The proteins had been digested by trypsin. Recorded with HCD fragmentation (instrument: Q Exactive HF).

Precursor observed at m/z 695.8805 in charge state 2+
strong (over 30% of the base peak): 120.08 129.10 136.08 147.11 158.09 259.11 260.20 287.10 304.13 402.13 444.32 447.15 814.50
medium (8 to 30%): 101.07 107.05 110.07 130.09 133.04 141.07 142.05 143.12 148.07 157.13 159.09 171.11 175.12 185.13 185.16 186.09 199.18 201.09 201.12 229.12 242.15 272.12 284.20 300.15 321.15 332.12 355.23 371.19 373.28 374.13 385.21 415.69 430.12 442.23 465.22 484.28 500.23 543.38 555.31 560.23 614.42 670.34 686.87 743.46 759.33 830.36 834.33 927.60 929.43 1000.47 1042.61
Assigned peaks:
147.11,y1 +K
260.20,y2 +L
373.28,y3 +L
444.32,y4 +A
543.38,y5 +V
614.42,y6 +A
743.46,y7 +E
814.50,y8 +A
1042.61,y10 +DI
186.09,b1 +[Carbamidomethyl]-Q
129.10,y1-H2O
130.09,y1-NH3
332.12,b2-NH3
447.15,b3-NH3
560.23,b4-NH3
759.33,b6-H2O
830.36,b7-H2O
929.43,b8-H2O
1000.47,b9-H2O
158.09,a1
321.15,a2
686.87,parent-H2O^2
143.12,internal-AV-CO
157.13,internal-IA-CO
171.11,internal-AV
185.13,internal-IA
201.09,internal-AE
201.12,internal-DI-CO
229.12,internal-DI
242.15,internal-AVA
272.12,internal-AEA
284.20,internal-VAL
300.15,internal-DIA
355.23,internal-AVAL
371.19,internal-AEAV
385.21,internal-IAEA
101.07,imm(Q)
136.08,imm(Y)
ID: [Carbamidomethyl]-QYDIAEAVALLK (low)
Measured neutral mass: 1389.746 Da